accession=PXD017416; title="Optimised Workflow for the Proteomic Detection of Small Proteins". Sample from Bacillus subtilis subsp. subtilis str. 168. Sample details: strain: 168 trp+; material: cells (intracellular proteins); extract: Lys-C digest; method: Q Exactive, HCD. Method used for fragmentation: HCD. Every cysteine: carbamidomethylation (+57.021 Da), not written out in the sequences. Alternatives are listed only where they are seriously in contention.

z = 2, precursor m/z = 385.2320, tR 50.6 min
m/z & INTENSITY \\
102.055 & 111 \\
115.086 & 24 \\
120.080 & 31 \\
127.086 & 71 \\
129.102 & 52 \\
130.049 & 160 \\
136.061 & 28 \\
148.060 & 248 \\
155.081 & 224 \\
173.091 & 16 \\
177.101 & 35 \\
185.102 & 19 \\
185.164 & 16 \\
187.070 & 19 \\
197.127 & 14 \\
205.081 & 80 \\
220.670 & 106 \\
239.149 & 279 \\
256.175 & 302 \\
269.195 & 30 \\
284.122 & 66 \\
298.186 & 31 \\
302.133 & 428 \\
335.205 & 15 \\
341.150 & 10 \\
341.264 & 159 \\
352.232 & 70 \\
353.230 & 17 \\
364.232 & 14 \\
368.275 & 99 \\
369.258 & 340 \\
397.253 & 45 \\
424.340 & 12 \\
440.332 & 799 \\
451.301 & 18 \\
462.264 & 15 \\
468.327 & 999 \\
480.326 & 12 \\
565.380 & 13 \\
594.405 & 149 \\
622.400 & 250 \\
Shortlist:
#1 VRLVPGE - 0.98
Modified residues: none
Molecular formula: C34H60N10O10
Calculated monoisotopic mass: 768.4494 Da
Error: +0.1 ppm
Bonds covered: 5 of 6
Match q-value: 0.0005
Peptide ends: one end was not made by the enzyme
Order not fixed by the main ion series: V1-R2
Explained peaks: 102.055: E immonium | 127.086: int. PG-CO | 130.049: y1-H2O | 148.060: y1 | 155.081: int. PG | 187.070: y2-H2O | 197.127: int. VP | 205.081: y2 | 239.149: b2-NH3 | 256.175: b2 | 284.122: y3-H2O | 302.133: y3 | 341.264: a3 | 352.232: b3-NH3 | 369.258: b3 | 440.332: a4 | 451.301: b4-NH3 | 468.327: b4 | 565.380: b5 | 594.405: a6 | 622.400: b6